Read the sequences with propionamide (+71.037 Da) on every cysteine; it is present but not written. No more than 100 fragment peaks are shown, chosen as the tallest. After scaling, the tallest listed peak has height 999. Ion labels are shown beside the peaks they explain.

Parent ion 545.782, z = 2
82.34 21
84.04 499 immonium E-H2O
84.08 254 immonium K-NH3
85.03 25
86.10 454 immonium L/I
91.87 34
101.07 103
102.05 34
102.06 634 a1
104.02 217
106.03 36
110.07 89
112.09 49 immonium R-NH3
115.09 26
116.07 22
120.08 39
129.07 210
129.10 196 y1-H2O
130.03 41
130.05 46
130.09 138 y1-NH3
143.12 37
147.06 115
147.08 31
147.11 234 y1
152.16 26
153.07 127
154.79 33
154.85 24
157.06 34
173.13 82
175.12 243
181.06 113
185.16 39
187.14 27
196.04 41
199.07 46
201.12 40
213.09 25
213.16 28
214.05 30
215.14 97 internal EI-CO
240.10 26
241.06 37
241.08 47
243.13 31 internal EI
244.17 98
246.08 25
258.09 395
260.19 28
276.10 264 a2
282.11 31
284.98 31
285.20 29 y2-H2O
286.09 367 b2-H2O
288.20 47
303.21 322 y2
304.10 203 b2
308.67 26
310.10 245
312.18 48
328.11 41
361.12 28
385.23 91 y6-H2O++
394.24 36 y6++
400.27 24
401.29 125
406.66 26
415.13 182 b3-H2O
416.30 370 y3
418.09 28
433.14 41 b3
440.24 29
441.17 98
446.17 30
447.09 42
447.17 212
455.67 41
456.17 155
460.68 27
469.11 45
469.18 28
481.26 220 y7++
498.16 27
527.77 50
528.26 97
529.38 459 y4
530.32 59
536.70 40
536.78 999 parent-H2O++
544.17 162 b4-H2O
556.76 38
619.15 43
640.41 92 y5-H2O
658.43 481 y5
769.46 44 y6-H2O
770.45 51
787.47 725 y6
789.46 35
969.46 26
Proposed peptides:
#1 ECEEIIRK	confident
Calculated mass: 1089.5488 Da | Matched intensity: 62% | Bonds covered: 7 of 7 | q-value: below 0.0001 | From protein: Fibrinogen beta chain (FGB, P02675) | Location: 240-247 | Species: Homo sapiens | Order taken from the database: none

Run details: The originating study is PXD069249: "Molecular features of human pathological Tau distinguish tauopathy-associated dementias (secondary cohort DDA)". In terms of species, the sample is from Homo sapiens. Conditions of this sample: material: brain tissue, Brodmann area 39; extract: sarkosyl-insoluble fraction; clinical group: progressive supranuclear palsy. Proteolytic enzyme: trypsin. Acquired on Q Exactive HF with HCD.